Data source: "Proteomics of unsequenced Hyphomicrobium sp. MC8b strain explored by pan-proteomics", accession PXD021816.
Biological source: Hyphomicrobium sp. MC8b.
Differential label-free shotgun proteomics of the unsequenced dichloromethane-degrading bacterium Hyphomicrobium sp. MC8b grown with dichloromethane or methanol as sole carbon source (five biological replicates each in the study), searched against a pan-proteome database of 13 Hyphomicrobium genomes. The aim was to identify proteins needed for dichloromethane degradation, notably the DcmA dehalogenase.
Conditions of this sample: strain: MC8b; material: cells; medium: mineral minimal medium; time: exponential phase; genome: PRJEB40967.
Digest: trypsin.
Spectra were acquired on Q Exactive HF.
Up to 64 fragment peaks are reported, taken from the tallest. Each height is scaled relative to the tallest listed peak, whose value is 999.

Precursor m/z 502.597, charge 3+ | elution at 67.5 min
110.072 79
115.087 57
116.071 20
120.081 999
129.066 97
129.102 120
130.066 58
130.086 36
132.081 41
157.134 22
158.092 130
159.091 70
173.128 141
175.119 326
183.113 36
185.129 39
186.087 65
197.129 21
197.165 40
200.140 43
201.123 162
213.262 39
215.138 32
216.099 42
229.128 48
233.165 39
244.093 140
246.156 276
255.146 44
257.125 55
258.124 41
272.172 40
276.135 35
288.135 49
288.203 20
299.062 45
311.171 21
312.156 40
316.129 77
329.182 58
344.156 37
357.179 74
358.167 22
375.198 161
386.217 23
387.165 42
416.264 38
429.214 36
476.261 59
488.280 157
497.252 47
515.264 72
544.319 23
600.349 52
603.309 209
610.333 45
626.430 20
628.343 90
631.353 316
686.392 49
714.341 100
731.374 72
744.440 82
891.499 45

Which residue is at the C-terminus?
Residue: arginine (R).

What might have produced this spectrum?
1. KAWEIFQDIEAR (99%)

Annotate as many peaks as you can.
175.119 (y1), 246.156 (y2), 375.198 (y3), 488.280 (y4), 603.309 (y5), 731.374 (y6), 200.140 (b2), 386.217 (b3), 515.264 (b4), 628.343 (b5), 158.092 (y1-NH3), 229.128 (y2-NH3), 358.167 (y3-NH3), 714.341 (y6-NH3), 357.179 (y6-H2O++), 183.113 (b2-NH3), 497.252 (b4-H2O), 610.333 (b5-H2O), 600.349 (a5), 216.099 (internal QD-CO), 244.093 (internal QD), 258.124 (internal AW), 276.135 (internal FQ), 288.135 (internal WE-CO), 316.129 (internal WE), 387.165 (internal AWE), 429.214 (internal WEI), 120.081 (imm(F)), 159.091 (imm(W))

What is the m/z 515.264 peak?
m/z 515.264 is labelled b4, which refers to the first 4 residues (KAWE), charge 1+.

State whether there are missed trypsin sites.
Number missed: 1, directly after K1.